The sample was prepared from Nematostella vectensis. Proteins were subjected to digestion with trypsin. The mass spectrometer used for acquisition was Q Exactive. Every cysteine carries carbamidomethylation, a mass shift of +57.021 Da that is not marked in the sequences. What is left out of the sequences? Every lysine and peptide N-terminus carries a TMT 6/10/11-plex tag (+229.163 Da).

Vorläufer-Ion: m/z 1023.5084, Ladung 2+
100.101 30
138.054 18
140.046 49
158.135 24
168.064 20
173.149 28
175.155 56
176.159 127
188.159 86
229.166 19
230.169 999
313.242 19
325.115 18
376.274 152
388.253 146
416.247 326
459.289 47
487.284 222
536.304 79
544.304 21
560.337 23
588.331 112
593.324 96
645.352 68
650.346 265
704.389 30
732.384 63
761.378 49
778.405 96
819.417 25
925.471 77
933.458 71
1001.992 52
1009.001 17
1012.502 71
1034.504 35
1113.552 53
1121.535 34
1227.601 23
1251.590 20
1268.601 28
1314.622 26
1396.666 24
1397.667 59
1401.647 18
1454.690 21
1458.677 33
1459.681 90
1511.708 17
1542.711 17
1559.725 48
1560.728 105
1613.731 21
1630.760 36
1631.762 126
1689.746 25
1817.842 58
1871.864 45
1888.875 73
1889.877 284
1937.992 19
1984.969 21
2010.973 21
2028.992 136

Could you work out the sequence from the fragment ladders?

The precursor ion (m/z 1023.5084, charge 2+) has a neutral mass of 2045.002 Da.

y series, read from the C-terminus, beginning at water plus a proton (19.018):
y1 376.274: +357.256 = K(+229.16)
y2 536.304: +160.030 = C(+57.02)
y3 593.324: +57.020 = G
y4 650.346: +57.022 = G
y5 778.405: +128.059 = Q
y6 925.471: +147.066 = F
y7 1012.502: +87.031 = S
y8 1113.552: +101.050 = T
y9 1227.601: +114.049 = N
y10 1314.622: +87.021 = S
y11 1401.647: +87.025 = S
y12 1458.677: +57.030 = G
y13 1559.725: +101.048 = T
y14 1630.760: +71.035 = A
Step from the last y ion to MH+: 415.25 = W with the terminal +229.16

b series, read from the N-terminus, beginning at a proton (1.007):
b1 416.247: +415.240 = W with the terminal +229.16
b2 487.284: +71.037 = A
b3 588.331: +101.047 = T
b4 645.352: +57.021 = G
b5 732.384: +87.032 = S
b6 819.417: +87.033 = S
b7 933.458: +114.041 = N
b8 1034.504: +101.046 = T
b9 1121.535: +87.031 = S
b10 1268.601: +147.066 = F
b11 1396.666: +128.065 = Q

Match: WATGSSNTSFQGGCK, calculated mass 2045.004 Da.

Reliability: confident, 99%
Peak assignments:
y1 376.274
y2 536.304
y3 593.324
y4 650.346
y5 778.405
y6 925.471
y7 1012.502
y8 1113.552
y9 1227.601
y10 1314.622
y11 1401.647
y12 1458.677
y13 1559.725
y14 1630.760
b1 416.247
b2 487.284
b3 588.331
b4 645.352
b5 732.384
b6 819.417
b7 933.458
b8 1034.504
b9 1121.535
b10 1268.601
b11 1396.666
y5-NH3 761.378
y13-NH3 1542.711
y14-NH3 1613.731
a1 388.253
a2 459.289
a3 560.337
a5 704.389
tag ion 230.169